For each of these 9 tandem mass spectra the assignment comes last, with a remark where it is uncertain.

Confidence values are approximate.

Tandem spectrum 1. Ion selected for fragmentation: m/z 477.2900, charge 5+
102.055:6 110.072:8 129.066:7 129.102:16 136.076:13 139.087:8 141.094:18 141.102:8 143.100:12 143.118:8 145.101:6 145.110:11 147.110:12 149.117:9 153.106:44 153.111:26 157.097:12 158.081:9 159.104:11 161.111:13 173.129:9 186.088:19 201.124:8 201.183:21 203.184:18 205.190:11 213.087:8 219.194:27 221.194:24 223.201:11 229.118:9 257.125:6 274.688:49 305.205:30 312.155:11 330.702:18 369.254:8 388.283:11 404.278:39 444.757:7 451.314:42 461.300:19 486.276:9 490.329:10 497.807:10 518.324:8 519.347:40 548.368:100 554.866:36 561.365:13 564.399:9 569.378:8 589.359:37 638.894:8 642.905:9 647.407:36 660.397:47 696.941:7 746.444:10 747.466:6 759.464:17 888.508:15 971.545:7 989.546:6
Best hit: [iTRAQ8plex]-VGQAVETVGQAGK[iTRAQ8plex]PK[iTRAQ8plex] selected as M+1
Conf.: 0.99
Mods: an iTRAQ 8-plex tag on the N-terminus, an iTRAQ 8-plex tag on K13 and an iTRAQ 8-plex tag on K15
Fragment assignments:
102.06	immonium E
129.07	int(AG)
129.10	int(VG-CO)
157.10	int(VG)
173.13	int(TV-CO)
186.09	int(GQ)
201.12	int(TV)
229.12	int(VE)
257.13	int(GQA)
274.69	y_2^2
404.28	b_1
451.31	y_1
461.30	b_2
490.33	int(GK[iTRAQ8plex])
519.35	y_4^2
548.37	y_2
554.87	y_5^2
561.37	a_3
589.36	b_3
638.89	y_7-NH3^2
647.41	y_7^2
660.40	b_4
696.94	y_8^2
747.47	y_9^2
759.46	b_5
888.51	b_6
971.55	b_7-H2O
989.55	b_7

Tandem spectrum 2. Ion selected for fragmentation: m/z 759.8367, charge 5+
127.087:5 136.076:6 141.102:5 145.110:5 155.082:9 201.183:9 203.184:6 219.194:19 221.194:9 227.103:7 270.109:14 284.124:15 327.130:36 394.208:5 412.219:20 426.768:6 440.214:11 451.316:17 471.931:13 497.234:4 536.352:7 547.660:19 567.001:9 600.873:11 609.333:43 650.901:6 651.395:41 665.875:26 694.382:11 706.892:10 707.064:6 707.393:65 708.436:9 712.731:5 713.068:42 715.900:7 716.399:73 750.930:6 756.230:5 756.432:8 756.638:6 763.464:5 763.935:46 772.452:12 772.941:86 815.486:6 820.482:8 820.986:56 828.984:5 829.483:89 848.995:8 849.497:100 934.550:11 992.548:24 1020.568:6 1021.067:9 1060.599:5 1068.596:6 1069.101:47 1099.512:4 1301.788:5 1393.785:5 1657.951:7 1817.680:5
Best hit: [iTRAQ8plex]-K[iTRAQ8plex]DSYDITLLPGDGIGPEITESTK[iTRAQ8plex]K[iTRAQ8plex] selected as M+1
Conf.: 0.99
Mods: an iTRAQ 8-plex tag on the N-terminus, an iTRAQ 8-plex tag on K1, an iTRAQ 8-plex tag on K23 and an iTRAQ 8-plex tag on K24
Fragment assignments:
127.09	int(PG-CO)
136.08	immonium Y
155.08	int(PG)
227.10	int(PE)
270.11	int(PGD)
284.12	int(GPE)
327.13	int(PGDG)
426.77	b_2^2
440.21	int(PGDGI)
451.32	y_1
497.23	int(PGDGIG)
536.35	y_4^2
547.66	y_9^3
600.87	y_5^2
609.33	b_5^2
651.40	y_6^2
665.88	b_6^2
707.39	b_7-H2O^2
713.07	y_15^3
716.40	b_7^2
756.23	prec-NH3^5
756.43	prec-NH3^5 M+1
756.64	prec-NH3^5 M+2
763.94	b_8-H2O^2
772.45	y_8^2
772.94	b_8^2
820.48	b_9-H2O^2
820.99	y_9^2
829.48	b_9^2
849.50	y_10^2
934.55	y_12^2
992.55	b_13^2
1020.57	y_14^2
1021.07	y_14^2 M+1
1068.60	b_15-H2O^2
1069.10	y_15^2
1301.79	y_6
1657.95	b_9

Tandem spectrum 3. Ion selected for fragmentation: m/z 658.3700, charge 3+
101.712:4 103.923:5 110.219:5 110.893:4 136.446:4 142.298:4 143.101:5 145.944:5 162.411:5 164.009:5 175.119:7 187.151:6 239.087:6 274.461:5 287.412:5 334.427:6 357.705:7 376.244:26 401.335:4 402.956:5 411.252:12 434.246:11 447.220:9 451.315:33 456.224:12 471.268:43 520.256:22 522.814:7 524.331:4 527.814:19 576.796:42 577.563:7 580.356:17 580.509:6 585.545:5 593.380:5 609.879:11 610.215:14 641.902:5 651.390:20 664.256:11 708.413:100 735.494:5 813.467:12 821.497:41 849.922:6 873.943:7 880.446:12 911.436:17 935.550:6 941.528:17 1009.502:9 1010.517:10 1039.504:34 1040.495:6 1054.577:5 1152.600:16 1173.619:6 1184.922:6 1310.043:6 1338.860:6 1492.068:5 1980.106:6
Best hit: [iTRAQ8plex]-APAS[Phospho]TVQILGAEK[iTRAQ8plex]
Conf.: 0.70
Lower-ranked matches: [iTRAQ8plex]-APAST[Phospho]VQILGAEK[iTRAQ8plex] - 0.30
Fragment assignments (first sequence):
376.24	b_1
411.25	y_5^2
451.32	y_1
522.81	y_7-H2O^2
580.36	y_2
651.39	y_3
664.26	int(PAS[Phospho]TVQ)
708.41	y_4
813.47	b_6-H3PO4
821.50	y_5
941.53	b_7-H3PO4
1039.50	b_7
1040.50	b_7 M+1

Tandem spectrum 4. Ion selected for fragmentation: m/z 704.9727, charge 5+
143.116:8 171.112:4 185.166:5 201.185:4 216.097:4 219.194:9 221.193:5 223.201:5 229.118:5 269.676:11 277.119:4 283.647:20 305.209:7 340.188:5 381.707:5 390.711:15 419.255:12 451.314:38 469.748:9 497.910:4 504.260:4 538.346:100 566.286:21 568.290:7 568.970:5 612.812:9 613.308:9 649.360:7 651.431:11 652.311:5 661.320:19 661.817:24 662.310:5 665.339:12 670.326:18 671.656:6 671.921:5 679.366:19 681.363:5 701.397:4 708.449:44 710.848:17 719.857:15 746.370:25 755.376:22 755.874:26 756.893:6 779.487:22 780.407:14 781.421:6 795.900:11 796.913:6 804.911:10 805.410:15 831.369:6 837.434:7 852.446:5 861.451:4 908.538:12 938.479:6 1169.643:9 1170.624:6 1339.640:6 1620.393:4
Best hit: [iTRAQ8plex]-NM[Oxidation]ITGTSQADVAVLVIDSSQGGFEAGISK[iTRAQ8plex] selected as M+1
Conf.: 0.95
Mods: an iTRAQ 8-plex tag on the N-terminus, oxidation on M2 and an iTRAQ 8-plex tag on K29
Fragment assignments:
143.12	int(VA-CO)
171.11	int(VA)
216.10	int(SQ)
229.12	int(ID)
269.68	y_2^2
277.12	int(FE)
305.21	intact tag
419.26	b_1
451.31	y_1
538.35	y_2
566.29	b_2
649.36	y_10^2
651.43	y_3
679.37	b_3
708.45	y_4
779.49	y_5
780.41	b_4
781.42	b_4 M+1
837.43	b_5
908.54	y_6
938.48	b_6
1169.64	y_9
1339.64	b_10

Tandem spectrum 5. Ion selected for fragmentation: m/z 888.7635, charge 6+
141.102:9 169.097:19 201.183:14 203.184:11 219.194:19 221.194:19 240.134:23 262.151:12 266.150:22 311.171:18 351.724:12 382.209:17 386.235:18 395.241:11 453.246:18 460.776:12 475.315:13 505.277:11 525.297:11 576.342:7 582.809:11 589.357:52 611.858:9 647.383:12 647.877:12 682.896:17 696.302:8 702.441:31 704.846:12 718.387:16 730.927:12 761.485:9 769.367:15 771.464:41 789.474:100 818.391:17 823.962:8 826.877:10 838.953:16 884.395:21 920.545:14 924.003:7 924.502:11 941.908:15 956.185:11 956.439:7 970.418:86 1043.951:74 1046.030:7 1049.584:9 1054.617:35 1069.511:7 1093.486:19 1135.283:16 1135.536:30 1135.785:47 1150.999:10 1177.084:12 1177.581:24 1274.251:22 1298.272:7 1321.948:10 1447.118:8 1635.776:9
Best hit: not identified

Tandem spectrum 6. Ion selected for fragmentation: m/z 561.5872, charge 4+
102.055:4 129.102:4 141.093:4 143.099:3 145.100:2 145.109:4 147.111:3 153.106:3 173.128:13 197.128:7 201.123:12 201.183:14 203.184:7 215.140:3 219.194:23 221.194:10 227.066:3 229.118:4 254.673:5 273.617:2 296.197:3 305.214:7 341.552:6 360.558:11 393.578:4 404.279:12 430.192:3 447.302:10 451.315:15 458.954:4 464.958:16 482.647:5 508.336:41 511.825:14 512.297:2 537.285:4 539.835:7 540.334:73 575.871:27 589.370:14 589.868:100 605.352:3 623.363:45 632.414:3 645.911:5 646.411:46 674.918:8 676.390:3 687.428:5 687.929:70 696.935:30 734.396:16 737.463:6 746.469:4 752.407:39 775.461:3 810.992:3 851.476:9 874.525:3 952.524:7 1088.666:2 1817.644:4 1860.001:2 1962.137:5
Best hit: [iTRAQ8plex]-VGK[iTRAQ8plex]EGVITVQ[Deamidated]DGK[iTRAQ8plex]
Conf.: 0.90
Mods: an iTRAQ 8-plex tag on the N-terminus, an iTRAQ 8-plex tag on K3, deamidation on Q10 and an iTRAQ 8-plex tag on K13
Mass error: -4.6 ppm
Fragment assignments:
102.06	immonium E
173.13	int(TV-CO)
197.13	int(IT-H2O)
201.12	int(TV)
215.14	int(IT)
229.12	int(VQ[Deamidated])
254.67	y_2^2
305.21	intact tag
404.28	b_1
447.30	b_3^2
451.32	y_1
508.34	y_2
511.83	b_4^2
540.33	b_5^2
589.87	b_6^2
605.35	y_3-H2O
623.36	y_3
646.41	b_7^2
676.39	int(GK[iTRAQ8plex]EG)
687.93	b_8-H2O^2
696.94	b_8^2
734.40	y_4-H2O
737.46	b_9-H2O^2
746.47	b_9^2
752.41	y_4
810.99	b_10^2
851.48	y_5
952.52	y_6

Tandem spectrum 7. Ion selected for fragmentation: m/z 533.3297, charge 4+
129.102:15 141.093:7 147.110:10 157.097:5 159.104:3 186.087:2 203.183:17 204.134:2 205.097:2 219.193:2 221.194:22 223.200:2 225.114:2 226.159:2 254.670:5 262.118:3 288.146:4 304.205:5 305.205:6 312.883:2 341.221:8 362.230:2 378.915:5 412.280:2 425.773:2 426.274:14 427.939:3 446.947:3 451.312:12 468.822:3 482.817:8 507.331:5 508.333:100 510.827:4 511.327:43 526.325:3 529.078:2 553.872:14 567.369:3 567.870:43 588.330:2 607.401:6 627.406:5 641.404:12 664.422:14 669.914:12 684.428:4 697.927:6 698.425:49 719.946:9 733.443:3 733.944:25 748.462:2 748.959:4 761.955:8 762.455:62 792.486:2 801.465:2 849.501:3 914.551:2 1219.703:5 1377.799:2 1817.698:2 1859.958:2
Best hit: [iTRAQ8plex]-GGK[iTRAQ8plex]IGLFGGAGVGK[iTRAQ8plex]
Conf.: 0.99
Mods: an iTRAQ 8-plex tag on the N-terminus, an iTRAQ 8-plex tag on K3 and an iTRAQ 8-plex tag on K14
Mass error: -9.0 ppm
Fragment assignments:
129.10	int(GV-CO)
157.10	int(GV)
186.09	int(GGA)
205.10	int(FG)
226.16	y_1^2
254.67	y_2^2
262.12	int(FGG)
304.21	y_3^2
305.21	intact tag
362.23	b_1
426.27	b_3^2
451.31	y_1
482.82	b_4^2
508.33	y_2
511.33	b_5^2
529.08	prec-NH3^4
567.87	b_6^2
607.40	y_3
641.40	b_7^2
664.42	y_4
669.91	b_8^2
698.43	b_9^2
733.94	b_10^2
762.46	b_11^2
792.49	y_6
849.50	y_7

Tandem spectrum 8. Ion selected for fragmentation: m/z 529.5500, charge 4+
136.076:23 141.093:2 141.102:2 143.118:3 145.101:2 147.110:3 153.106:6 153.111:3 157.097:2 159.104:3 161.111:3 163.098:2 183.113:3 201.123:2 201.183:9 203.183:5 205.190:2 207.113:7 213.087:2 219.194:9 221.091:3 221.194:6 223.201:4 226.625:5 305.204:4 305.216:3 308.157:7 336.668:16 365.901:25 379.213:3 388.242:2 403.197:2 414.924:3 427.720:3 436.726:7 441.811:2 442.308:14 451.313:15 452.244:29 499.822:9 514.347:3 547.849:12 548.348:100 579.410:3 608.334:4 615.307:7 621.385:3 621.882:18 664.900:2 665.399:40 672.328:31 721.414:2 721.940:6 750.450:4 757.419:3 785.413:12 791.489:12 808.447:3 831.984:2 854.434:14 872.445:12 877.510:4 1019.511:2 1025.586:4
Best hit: [iTRAQ8plex]-M[Oxidation]YGISFPDK[iTRAQ8plex]K[iTRAQ8plex] selected as M+1
Conf.: 0.90
Mods: an iTRAQ 8-plex tag on the N-terminus, oxidation on M1, an iTRAQ 8-plex tag on K9 and an iTRAQ 8-plex tag on K10
Fragment assignments:
136.08	immonium Y
183.11	int(IS-H2O)
201.12	int(IS)
213.09	int(PD)
221.09	int(YG)
305.22	intact tag
365.90	y_4^3
414.92	y_5^3
442.31	y_2^2
451.31	y_1
452.24	b_1
499.82	y_3^2
548.35	y_4^2
608.33	b_3-CH4SO
615.31	b_2
621.88	y_5^2
665.40	y_6^2
672.33	b_3
721.41	b_4-CH4SO
721.94	y_7^2
750.45	y_8^2
757.42	a_4
785.41	b_4
808.45	b_5-CH4SO
831.98	y_9^2
854.43	b_5-H2O
872.45	b_5
1019.51	b_6

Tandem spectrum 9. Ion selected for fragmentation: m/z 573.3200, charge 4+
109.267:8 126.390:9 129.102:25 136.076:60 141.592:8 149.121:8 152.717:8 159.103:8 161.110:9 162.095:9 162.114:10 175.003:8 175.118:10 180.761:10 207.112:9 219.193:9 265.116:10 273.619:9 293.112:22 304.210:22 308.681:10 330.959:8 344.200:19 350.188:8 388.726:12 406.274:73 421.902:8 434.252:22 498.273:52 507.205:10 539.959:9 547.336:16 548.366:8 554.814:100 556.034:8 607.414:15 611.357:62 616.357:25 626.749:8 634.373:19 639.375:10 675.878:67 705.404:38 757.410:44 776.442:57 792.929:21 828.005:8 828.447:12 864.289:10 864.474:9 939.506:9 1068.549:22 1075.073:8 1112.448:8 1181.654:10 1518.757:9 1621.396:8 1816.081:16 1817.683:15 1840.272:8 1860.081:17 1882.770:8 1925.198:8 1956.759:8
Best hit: [iTRAQ8plex]-EISAAYEILSDADK[iTRAQ8plex]R selected as M+1
Conf.: 0.99
Mods: an iTRAQ 8-plex tag on the N-terminus and an iTRAQ 8-plex tag on K14
Fragment assignments:
136.08	immonium Y
175.12	y_1
265.12	int(YE-CO)
293.11	int(YE)
304.21	y_2^2
388.73	y_4-NH3^2
434.25	b_1
498.27	y_6^2
547.34	b_2
554.81	y_7^2
607.41	y_2
611.36	y_8^2
616.36	b_3-H2O
634.37	b_3
675.88	y_9^2
705.40	b_4
757.41	y_10^2
776.44	b_5
792.93	y_11^2
828.45	y_12^2
939.51	b_6
1068.55	b_7

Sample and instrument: The origin of the sample is Phaeodactylum tricornutum. The instrument was LTQ Orbitrap Velos.